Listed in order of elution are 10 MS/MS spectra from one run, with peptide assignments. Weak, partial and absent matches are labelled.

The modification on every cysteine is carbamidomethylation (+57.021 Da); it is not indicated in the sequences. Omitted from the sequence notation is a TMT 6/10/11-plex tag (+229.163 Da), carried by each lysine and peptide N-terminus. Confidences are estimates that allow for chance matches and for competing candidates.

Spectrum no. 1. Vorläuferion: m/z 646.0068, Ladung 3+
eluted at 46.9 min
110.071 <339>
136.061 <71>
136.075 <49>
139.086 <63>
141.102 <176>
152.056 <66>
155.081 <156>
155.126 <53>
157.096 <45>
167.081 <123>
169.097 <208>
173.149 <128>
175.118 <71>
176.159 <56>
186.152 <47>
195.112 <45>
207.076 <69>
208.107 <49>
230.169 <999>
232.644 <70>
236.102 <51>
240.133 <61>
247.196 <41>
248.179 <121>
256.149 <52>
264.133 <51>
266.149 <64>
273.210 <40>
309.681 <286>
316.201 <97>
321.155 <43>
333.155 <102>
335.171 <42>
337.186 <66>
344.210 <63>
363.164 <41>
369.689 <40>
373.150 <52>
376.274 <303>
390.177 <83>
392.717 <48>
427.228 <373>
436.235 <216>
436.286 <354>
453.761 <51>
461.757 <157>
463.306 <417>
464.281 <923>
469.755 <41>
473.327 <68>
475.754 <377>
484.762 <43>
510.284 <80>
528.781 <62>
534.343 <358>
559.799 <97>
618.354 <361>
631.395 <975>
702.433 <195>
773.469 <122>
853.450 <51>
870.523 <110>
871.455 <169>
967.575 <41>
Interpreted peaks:
230.169	tag ion
631.395	y4
464.281	b2
463.306	y2
618.354	b4
534.343	y3
436.286	a2
110.071	imm(H)
376.274	y1
309.681	b4++
436.235	b7-H3PO4++
169.097	int(PA)
702.433	y5
141.102	int(PA-CO)
871.455	b7-H3PO4
155.081	int(PG)
773.469	y6
870.523	y7
316.201	y4++
232.644	b2++
337.186	int(PPAA)
266.149	int(PPA)
240.133	int(PAA)
392.717	b6-H3PO4++
195.112	int(PP)
484.762	b8-H3PO4++
967.575	y8
Candidate sequences:
1. PHPGPS[+79.9663]SPPAAPASK (65%)
2. PHPGPSS[+79.9663]PPAAPASK (35%)
Localization is not certain.
Protein match: Ribonuclease P protein subunit p25 (RPP25, Q9BUL9); Taxon: Homo sapiens

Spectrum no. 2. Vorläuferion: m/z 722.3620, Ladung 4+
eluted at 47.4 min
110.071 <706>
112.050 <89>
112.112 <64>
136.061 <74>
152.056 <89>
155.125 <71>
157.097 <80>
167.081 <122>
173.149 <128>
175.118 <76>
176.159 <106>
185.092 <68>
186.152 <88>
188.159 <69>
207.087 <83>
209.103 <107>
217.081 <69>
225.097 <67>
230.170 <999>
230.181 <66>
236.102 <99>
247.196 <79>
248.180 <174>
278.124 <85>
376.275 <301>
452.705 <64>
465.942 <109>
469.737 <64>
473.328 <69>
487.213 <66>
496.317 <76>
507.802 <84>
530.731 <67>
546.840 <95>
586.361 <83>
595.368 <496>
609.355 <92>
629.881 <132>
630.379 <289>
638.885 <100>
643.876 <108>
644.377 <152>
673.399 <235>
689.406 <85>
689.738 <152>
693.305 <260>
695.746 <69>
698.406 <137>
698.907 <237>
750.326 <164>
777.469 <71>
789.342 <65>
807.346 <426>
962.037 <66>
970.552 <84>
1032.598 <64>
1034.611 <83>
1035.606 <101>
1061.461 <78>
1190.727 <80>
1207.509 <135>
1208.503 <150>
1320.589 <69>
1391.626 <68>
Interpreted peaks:
230.170	tag ion
110.071	imm(H)
595.368	y7++
807.346	b6
376.275	y1
630.379	y8-H3PO4++ isotope
693.305	b4
698.907	y9-H3PO4++ isotope
750.326	b5
1208.503	b10 isotope
698.406	y9-H3PO4++
1207.509	b10
629.881	y8-H3PO4++
546.840	y6++
586.361	y7-H2O++
496.317	y5++
1320.589	b11
1391.626	b12
789.342	b6-H2O
Candidate sequences:
1. TCSDGGPSSELAHS[+79.9663]PTNSGKK with an M+2 precursor (98%)
Calculated monoisotopic mass: 2883.4042 Da; Protein match: Inactive tyrosine-protein kinase PRAG1 (PRAG1, Q86YV5); Taxon: Homo sapiens

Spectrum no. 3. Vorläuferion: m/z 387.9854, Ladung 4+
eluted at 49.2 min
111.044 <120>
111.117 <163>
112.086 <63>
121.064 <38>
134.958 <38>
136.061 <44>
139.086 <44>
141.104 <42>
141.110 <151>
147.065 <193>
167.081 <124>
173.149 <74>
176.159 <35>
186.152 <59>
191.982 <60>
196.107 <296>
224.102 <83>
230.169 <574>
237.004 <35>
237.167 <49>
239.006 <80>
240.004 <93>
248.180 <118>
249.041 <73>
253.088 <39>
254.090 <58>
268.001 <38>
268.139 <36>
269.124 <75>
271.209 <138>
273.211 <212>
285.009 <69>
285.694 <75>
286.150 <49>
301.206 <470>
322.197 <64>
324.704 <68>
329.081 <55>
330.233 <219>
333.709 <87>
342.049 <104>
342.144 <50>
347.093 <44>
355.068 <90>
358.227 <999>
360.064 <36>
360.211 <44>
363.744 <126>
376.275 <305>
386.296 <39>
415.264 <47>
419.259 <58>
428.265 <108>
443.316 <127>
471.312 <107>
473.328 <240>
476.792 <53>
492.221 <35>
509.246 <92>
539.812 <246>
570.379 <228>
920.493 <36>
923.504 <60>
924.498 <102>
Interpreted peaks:
358.227	b2
230.169	tag ion
301.206	b1
376.275	y1
539.812	y8++
473.328	y2
570.379	y3
330.233	a2
273.211	a1
443.316	a3
363.744	y4++
167.081	int(S[-18.0106]P)
428.265	y5++
471.312	b3
224.102	int(GS[-18.0106]P)
285.694	y3++
112.086	imm(R-NH3)
419.259	y5-H2O++
476.792	y6++
286.150	int(ER)
237.167	y2++
139.086	int(S[-18.0106]P-CO)
360.211	y8+++
268.139	int(ER-H2O)
Candidate sequences:
1. AGLGS[-18.0106]PERPPK (85%)
Calculated monoisotopic mass: 1547.9190 Da; Protein match: Coiled-coil domain-containing protein 86 (CCDC86, Q9H6F5); Taxon: Homo sapiens

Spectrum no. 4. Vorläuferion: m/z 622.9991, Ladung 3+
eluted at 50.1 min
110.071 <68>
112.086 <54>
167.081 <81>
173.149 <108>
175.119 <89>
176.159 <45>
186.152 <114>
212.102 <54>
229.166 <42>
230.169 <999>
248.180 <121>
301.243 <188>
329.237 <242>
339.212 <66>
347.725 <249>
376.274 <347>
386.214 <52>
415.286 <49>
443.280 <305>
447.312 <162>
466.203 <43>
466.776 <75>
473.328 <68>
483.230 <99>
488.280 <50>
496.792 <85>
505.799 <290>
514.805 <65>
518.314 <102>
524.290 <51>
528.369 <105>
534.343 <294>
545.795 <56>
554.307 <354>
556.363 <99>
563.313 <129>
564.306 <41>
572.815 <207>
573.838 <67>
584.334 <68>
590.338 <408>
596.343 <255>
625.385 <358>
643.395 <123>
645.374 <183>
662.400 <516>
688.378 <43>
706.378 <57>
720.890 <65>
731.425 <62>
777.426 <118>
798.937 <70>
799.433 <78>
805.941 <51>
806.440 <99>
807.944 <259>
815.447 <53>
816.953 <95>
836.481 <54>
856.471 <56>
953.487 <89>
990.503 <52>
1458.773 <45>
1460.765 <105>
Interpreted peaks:
230.169	tag ion
662.400	y4
625.385	b4-H3PO4
376.274	y1
443.280	b2
534.343	y3
329.237	b1
301.243	a1
645.374	y4-NH3
447.312	y2
563.313	y8-H2O++
528.369	a3
556.363	b3
496.792	b7-H3PO4++
466.776	y6++
836.481	b6-H3PO4
112.086	imm(R-NH3)
415.286	a2
Candidate sequences:
1. VNLS[+79.9663]PNRNQSAK with an M+1 precursor (50%)
2. VNLSPNRN[+0.9840]QS[+79.9663]AK (25%)

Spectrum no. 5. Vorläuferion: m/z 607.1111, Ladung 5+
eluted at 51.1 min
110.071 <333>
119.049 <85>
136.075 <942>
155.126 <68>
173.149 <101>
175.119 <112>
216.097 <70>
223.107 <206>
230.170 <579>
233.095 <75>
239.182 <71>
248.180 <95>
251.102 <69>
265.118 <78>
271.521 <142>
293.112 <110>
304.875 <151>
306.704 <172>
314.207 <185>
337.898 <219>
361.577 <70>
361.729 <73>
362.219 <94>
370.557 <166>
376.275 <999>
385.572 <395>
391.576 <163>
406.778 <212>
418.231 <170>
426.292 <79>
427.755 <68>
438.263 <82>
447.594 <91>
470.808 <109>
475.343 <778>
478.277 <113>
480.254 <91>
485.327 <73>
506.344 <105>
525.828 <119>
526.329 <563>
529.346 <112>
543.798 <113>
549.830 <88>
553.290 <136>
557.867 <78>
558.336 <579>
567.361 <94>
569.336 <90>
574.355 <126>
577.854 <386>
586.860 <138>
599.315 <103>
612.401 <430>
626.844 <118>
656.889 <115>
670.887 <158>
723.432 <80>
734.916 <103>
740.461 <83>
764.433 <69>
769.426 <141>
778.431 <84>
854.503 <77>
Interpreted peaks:
376.275	y1
136.075	imm(Y)
475.343	y2
230.170	tag ion
612.401	y3
577.854	b6-H2O++
110.071	imm(H)
406.778	b3-H2O++
306.704	y3++
391.576	b6+++
670.887	b8-H2O++
586.860	b6++
478.277	y6++
543.798	y7++
529.346	b5++
293.112	int(YE)
470.808	b4-H2O++
734.916	b10-H2O++
599.315	y8-H2O++
362.219	y4-NH3++
778.431	b11-H3PO4++
740.461	y4
723.432	y4-NH3
265.118	int(YE-CO)
854.503	y5
233.095	int(MT)
216.097	int(SQ)
427.755	y5++
Candidate sequences:
1. RKSQVN[+0.9840]GEAGS[+79.9663]YEMTNQHVK (85%)
Calculated monoisotopic mass: 3030.5203 Da; Protein match: CTD small phosphatase-like protein 2 (CTDSPL2, Q05D32); Taxon: Homo sapiens

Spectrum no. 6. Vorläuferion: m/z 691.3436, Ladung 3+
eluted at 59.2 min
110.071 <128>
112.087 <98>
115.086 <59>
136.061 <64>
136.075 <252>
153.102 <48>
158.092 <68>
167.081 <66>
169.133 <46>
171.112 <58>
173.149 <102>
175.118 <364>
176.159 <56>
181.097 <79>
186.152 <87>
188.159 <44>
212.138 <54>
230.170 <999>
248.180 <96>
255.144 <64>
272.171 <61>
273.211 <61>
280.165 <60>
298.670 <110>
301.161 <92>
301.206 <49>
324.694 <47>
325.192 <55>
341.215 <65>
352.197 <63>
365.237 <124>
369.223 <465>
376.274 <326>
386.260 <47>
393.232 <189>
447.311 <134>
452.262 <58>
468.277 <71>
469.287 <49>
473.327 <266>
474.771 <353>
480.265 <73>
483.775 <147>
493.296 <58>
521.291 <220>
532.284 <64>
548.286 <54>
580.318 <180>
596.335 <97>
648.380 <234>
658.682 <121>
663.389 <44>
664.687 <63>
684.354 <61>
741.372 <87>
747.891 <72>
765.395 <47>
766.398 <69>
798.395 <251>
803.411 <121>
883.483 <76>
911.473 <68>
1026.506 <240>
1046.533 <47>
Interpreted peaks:
230.170	tag ion
369.223	y3
175.118	y1
474.771	y9-H3PO4++
136.075	imm(Y)
798.395	b5
1026.506	b7
648.380	y6-H2O
521.291	b2
393.232	b1
365.237	a1
803.411	b13-H3PO4++
658.682	prec-H3PO4+++
112.087	imm(R-NH3)
741.372	b4
883.483	a6
158.092	y1-NH3
911.473	b6
255.144	y2-NH3
532.284	y10-H3PO4++
352.197	y3-NH3
272.171	y2
684.354	b3
171.112	int(GL)
452.262	y4-H2O
493.296	a2
324.694	y6-H2O++
Candidate sequences:
1. YQYGGLN[+0.9840]S[+79.9663]GRPVTPPR (75%)
2. YQYGGLNSGRPVT[+79.9663]PPR with an M+1 precursor (15%)
Protein match: Serine/threonine-protein phosphatase PP1-beta catalytic subunit (PPP1CB, P62140); Taxon: Homo sapiens

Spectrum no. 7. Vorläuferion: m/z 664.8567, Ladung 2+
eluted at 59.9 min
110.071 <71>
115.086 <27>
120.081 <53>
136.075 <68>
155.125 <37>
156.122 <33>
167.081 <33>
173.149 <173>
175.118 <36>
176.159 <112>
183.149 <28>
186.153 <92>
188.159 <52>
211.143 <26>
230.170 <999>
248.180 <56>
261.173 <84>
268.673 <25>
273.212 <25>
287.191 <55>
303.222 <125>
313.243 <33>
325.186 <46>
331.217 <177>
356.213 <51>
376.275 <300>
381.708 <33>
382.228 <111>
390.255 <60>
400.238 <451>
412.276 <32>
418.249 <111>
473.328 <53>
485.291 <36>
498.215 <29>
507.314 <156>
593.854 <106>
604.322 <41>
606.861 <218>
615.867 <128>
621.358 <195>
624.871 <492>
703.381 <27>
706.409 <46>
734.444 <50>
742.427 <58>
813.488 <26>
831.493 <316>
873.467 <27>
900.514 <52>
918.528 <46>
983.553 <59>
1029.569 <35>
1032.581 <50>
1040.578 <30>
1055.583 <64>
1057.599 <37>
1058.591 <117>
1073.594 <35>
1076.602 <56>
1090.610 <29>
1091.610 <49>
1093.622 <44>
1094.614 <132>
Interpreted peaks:
230.170	tag ion
400.238	b2-H3PO4
831.493	y5
376.275	y1
621.358	y3
331.217	b1
507.314	y2
615.867	prec-H3PO4++
303.222	a1
900.514	y6-H3PO4
734.444	y4
325.186	int(PLN)
498.215	b2
Candidate sequences:
1. TS[+79.9663]PLNMK (99%)
Calculated monoisotopic mass: 1327.6977 Da; Protein match: SWI/SNF-related matrix-associated actin-dependent regulator of chromatin subfamily A member 1 (SMARCA1, P28370); Taxon: Homo sapiens

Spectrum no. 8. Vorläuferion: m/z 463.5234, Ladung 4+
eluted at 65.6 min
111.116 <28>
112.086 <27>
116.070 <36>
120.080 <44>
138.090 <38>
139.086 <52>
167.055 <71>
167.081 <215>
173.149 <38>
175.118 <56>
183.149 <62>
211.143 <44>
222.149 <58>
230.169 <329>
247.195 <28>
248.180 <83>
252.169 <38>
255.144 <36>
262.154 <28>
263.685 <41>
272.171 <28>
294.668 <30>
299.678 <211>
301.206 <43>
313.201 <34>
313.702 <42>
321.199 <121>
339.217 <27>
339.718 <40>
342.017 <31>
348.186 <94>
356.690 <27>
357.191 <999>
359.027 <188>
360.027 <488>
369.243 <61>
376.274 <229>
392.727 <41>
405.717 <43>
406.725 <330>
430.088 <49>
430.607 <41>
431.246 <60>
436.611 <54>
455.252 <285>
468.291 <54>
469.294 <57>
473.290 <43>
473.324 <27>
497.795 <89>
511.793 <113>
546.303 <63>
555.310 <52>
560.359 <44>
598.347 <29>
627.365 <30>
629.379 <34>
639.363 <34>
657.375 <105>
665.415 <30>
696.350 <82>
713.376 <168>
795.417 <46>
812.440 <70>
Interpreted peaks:
357.191	b4++
406.725	b5++
230.169	tag ion
455.252	b6++
376.274	y1
167.081	int(S[-18.0106]P)
299.678	b3++
713.376	b4
511.793	b7++
348.186	b4-H2O++
696.350	b4-NH3
812.440	b5
546.303	b8-H2O++
183.149	int(PL-CO)
139.086	int(S[-18.0106]P-CO)
555.310	b8++
795.417	b5-NH3
560.359	y3
211.143	int(PL)
629.379	y4
627.365	y10++
598.347	b3
272.171	y3-NH3++
112.086	imm(R-NH3)
Candidate sequences:
1. RPDDVPLSLS[-18.0106]PSK (55%)
2. RPDDVPLS[-18.0106]LSPSK (30%)
Localization is not certain.
Protein match: Leucine-rich repeat and WD repeat-containing protein 1 (LRWD1, Q9UFC0); Taxon: Homo sapiens

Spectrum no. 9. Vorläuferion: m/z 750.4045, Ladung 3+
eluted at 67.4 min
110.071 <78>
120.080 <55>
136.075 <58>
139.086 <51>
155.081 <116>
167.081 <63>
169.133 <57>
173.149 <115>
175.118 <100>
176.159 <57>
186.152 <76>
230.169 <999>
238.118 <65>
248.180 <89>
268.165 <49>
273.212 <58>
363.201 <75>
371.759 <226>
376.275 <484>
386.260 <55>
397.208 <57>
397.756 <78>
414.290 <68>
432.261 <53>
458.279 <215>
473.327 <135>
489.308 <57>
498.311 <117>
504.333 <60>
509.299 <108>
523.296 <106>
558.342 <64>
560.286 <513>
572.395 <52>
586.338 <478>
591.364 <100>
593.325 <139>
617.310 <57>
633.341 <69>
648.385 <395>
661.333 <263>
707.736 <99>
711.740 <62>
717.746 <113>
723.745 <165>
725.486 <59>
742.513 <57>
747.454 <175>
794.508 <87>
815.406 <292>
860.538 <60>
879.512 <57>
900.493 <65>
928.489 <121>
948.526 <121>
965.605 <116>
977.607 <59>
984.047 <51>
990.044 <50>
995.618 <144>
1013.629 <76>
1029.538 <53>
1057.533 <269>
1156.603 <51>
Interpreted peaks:
230.169	tag ion
560.286	b4
376.275	y1
815.406	b7
1057.533	b9
661.333	b5
371.759	y4++
995.618	y7-H3PO4
593.325	int(PGLEVP)
928.489	b8
498.311	y7-H3PO4++
717.746	prec-H3PO4+++
633.341	a5
900.493	a8
725.486	y4-NH3
397.208	int(PGLE)
742.513	y4
1029.538	a9
1156.603	b10
268.165	int(PGL)
Candidate sequences:
1. GTGDTPGLEVPSS[+79.9663]PLRK (80%)
2. GTGDTPGLEVPS[+79.9663]SPLRK (15%)
Localization is not certain.
Protein match: Zinc finger C3HC-type protein 1 (ZC3HC1, Q86WB0); Taxon: Homo sapiens

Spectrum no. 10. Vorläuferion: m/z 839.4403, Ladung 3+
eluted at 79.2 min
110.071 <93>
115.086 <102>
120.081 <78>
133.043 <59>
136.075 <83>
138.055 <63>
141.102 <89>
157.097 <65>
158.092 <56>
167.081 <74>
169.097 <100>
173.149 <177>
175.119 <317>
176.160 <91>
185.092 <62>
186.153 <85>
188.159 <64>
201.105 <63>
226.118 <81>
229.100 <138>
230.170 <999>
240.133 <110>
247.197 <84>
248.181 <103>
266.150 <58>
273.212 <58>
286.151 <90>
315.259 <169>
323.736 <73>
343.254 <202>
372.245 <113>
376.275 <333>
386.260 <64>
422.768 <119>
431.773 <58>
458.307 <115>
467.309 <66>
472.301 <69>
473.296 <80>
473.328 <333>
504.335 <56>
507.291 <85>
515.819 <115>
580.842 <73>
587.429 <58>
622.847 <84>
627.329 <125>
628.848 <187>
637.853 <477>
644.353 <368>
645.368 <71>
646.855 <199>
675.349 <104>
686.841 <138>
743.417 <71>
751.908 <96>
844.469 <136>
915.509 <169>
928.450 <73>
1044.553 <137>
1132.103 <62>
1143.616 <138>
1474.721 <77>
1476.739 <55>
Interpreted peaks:
230.170	tag ion
637.853	b8-H3PO4++
644.353	y5
175.119	y1
915.509	y8
1143.616	y10
686.841	b8++
1044.553	y9
844.469	y7
627.329	y5-NH3
422.768	b4-H3PO4++
515.819	b6-H3PO4++
372.245	b3-H3PO4++
751.908	b10-H3PO4++
286.151	y2-NH3
1474.721	y13
743.417	y6
472.301	b5-H3PO4++
587.429	b1
158.092	y1-NH3
Candidate sequences:
1. KSS[+79.9663]TVSEDVEATVPMLQR with an M+1 precursor (65%)
2. KS[+79.9663]STVSEDVEATVPMLQR with an M+1 precursor (30%)
Localization is not certain.
Protein match: Volume-regulated anion channel subunit LRRC8A (LRRC8A, Q8IWT6); Taxon: Homo sapiens

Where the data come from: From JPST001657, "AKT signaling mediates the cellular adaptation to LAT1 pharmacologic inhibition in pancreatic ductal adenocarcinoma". Source species: Homo sapiens. Cell lysates digested, labelled with tandem mass tags, phosphopeptides enriched by immobilized metal affinity chromatography (stepwise elution fractions); LC-MS/MS on a Q Exactive with MS2-based TMT quantitation. For digestion, trypsin was used. Tandem mass spectra were obtained on Q Exactive.